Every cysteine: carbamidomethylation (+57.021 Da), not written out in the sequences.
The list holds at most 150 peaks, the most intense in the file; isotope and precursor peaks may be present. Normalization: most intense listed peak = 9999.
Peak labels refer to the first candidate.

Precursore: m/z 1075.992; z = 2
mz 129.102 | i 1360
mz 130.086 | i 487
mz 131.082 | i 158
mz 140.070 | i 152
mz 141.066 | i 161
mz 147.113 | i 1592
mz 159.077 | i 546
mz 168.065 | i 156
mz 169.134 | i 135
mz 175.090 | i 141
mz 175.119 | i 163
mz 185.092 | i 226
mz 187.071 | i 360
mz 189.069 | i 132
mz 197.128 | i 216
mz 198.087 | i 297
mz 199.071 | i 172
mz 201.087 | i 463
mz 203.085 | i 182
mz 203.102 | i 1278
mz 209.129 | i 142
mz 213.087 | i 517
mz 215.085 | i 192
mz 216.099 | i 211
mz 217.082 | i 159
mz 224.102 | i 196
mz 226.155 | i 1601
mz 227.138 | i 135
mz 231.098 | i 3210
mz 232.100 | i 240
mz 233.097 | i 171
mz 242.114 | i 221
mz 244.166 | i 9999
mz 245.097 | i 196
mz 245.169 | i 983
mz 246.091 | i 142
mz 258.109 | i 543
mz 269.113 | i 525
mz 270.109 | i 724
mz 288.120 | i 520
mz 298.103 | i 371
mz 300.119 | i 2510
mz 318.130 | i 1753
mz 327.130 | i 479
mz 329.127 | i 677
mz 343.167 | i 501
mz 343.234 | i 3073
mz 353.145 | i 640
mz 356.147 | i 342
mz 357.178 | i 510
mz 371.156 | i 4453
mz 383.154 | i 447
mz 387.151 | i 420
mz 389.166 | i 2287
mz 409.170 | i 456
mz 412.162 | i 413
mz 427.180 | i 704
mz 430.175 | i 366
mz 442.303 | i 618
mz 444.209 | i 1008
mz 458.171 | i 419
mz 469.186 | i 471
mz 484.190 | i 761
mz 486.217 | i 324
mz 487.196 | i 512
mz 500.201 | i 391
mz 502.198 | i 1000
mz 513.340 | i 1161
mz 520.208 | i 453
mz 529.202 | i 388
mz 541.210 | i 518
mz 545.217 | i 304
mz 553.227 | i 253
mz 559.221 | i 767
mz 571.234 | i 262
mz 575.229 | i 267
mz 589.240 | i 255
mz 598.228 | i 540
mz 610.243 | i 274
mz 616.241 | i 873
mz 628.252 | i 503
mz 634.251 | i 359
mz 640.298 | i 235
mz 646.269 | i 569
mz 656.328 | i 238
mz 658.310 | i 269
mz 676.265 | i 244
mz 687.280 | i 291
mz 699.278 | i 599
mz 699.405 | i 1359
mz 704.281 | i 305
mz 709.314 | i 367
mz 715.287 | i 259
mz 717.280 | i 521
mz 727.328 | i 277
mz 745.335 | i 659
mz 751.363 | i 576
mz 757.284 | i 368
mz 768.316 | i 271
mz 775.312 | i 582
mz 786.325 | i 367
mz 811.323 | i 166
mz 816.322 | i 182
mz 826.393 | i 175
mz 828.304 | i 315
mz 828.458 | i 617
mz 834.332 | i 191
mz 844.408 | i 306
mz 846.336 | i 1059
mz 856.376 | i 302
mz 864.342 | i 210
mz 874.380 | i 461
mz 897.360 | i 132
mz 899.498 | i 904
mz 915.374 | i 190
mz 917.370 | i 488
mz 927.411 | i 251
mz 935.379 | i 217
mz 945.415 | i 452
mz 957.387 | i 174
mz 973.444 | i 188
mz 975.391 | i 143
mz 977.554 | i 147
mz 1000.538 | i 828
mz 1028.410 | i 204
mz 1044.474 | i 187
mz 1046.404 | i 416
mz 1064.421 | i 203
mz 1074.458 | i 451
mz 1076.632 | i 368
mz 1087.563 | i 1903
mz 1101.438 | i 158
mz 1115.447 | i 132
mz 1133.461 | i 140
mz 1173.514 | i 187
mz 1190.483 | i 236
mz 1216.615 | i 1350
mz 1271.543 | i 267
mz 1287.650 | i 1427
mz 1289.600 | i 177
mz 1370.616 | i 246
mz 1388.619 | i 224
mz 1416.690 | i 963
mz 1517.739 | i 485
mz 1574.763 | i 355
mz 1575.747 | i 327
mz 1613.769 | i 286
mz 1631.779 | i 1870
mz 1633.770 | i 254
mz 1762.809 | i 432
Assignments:
244.166 → y_2
371.156 → b_4-H2O
231.098 → b_2
343.234 → y_3
300.119 → b_3-H2O
389.166 → b_4
1087.563 → y_11
1631.779 → y_17
318.130 → b_3
226.155 → y_2-H2O
147.113 → y_1
1287.650 → y_13
129.102 → y_1-H2O
699.405 → y_7
1216.615 → y_12
203.102 → a_2
513.340 → y_5
846.336 → b_9-H2O
502.198 → b_5-H2O
245.169 → y_2 M+1
1416.690 → y_14
616.241 → b_7-H2O
1000.538 → y_10
559.221 → b_6-H2O
270.109 → int(ESA-H2O)
442.303 → y_4
159.077 → int(SA)
258.109 → int(AEG)
717.280 → b_8-H2O
288.120 → int(ESA)
213.087 → b_2-H2O
357.178 → int(GEAV)
917.370 → b_10-H2O
130.086 → y_1-NH3
1517.739 → y_15
201.087 → int(EA)
520.208 → b_5
1762.809 → y_18
387.151 → int(AEGE)
1046.404 → b_11-H2O
187.071 → int(EG)
634.251 → b_7
1574.763 → y_16
198.087 → int(GGT-H2O)
1613.769 → y_17-H2O
232.100 → b_2 M+1
935.379 → b_10
197.128 → int(VP)
216.099 → int(GGT)
864.342 → b_9
1064.421 → b_11
203.085 → int(AM)
199.071 → int(ES-H2O)
141.066 → int(SA-H2O)
217.082 → int(ES)
131.082 → int(SA-CO)
246.091 → int(MGG)
175.090 → int(AM-CO)
169.134 → int(VP-CO)
227.138 → y_2-NH3
189.069 → int(MG)
ID: TESAMGGTEAESTAEGEAVVPK
Probability: 99%
Modifications: none
Chemical formula: C87H143N23O38S
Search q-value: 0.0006
Residues whose order the peaks leave open: T1-E2, T13-E15, G16-E17

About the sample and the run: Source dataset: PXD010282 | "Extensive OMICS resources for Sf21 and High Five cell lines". The study covers Spodoptera frugiperda and Trichoplusia ni. Sample details: strain: Sf21; material: cells; extract: tryptic peptides, high pH reversed-phase prefractionated; method: MaxQuant Andromeda peak list, HCD FTMS. Peptides were produced with trypsin as the protease. Fragments with a clear isotope pattern were recalculated as singly charged ions.